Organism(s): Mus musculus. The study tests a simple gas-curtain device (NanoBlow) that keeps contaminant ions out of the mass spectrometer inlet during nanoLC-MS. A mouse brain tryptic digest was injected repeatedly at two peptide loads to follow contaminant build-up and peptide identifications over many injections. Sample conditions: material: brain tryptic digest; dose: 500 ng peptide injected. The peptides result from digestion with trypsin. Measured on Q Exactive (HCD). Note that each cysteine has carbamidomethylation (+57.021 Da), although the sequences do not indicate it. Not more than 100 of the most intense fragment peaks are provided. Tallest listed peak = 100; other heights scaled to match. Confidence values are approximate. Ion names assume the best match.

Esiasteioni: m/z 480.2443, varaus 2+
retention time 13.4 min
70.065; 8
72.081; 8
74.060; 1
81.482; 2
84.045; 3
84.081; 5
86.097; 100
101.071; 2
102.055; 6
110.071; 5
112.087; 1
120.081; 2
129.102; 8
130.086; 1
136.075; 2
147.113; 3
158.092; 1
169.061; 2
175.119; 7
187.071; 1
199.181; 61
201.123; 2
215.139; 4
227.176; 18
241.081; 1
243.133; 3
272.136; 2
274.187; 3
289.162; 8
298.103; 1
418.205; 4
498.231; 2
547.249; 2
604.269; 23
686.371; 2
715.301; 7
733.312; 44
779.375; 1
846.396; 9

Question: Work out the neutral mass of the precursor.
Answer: The value is 958.474 Da, the product of (m/z − 1.00728) and 2.

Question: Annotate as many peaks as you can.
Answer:
  84.045 E-18 immonium
  86.097 L/I immonium
  102.055 E immonium
  112.087 R-17 immonium
  158.092 y1-17
  169.061 internal EG-18
  175.119 y1
  187.071 internal EG
  199.181 a2
  215.139 internal LE-28
  227.176 b2
  243.133 internal LE
  272.136 y2-17
  289.162 y2
  418.205 y3
  547.249 y4
  604.269 y5
  715.301 y6-18
  733.312 y6
  846.396 y7

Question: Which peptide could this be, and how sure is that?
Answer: LLEGEENR [confident, 99%]

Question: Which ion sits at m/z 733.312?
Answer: m/z 733.312 is labelled y6, which refers to the last 6 residues (EGEENR), charge 1+.

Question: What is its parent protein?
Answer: Keratin, type II cytoskeletal 74 (Krt74, Q6IFZ9), residues 411 to 418 (other genes whose proteins hold it: 2).

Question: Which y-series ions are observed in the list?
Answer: y1, y2, y3, y4, y5, y6 and y7.